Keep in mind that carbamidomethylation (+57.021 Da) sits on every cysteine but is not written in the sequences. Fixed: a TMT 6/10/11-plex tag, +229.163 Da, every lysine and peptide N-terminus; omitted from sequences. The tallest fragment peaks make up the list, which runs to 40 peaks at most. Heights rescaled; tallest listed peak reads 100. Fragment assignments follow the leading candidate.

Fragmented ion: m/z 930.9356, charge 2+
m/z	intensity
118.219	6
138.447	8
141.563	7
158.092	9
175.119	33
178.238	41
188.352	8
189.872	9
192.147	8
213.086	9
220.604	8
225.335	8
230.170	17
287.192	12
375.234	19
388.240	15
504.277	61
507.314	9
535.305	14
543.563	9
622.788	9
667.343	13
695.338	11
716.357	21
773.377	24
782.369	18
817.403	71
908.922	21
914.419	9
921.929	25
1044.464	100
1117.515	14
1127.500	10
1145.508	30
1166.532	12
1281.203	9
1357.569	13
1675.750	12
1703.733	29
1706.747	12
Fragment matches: 158.092 y1-NH3 | 175.119 y1 | 213.086 internal-PD | 230.170 intact tag | 287.192 b1 | 375.234 y3 | 388.240 b2 | 504.277 y4 | 507.314 a3 | 535.305 b3 | 667.343 a4 | 695.338 b4 | 716.357 y6 | 782.369 b5 | 817.403 y7 | 914.419 y8-H2O | 921.929 prec-H2O++ | 1044.464 b7 | 1117.515 a8 | 1127.500 b8-H2O | 1145.508 b8 | 1166.532 y10
Peptide: GTFCSFDTPDESIR
Confidence: 0.99
Chemical formula: C77[13C]4H122N19[15N]O28S
Error: +0.2 ppm
Share of listed intensity explained: 69%
Backbone bonds with an ion: 10 of 13
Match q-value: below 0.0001
Protein match: 4-aminobutyrate aminotransferase, mitochondrial (ABAT, A0ABI7WPM3)
Location: 437-450
Organism: Felis catus
Stretches of unproven order: F6-D7, P9-D10, S12-I13

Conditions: Species: Felis catus. The sample: material: kidney medulla. For digestion, trypsin was used. The instrument was Orbitrap Fusion Lumos.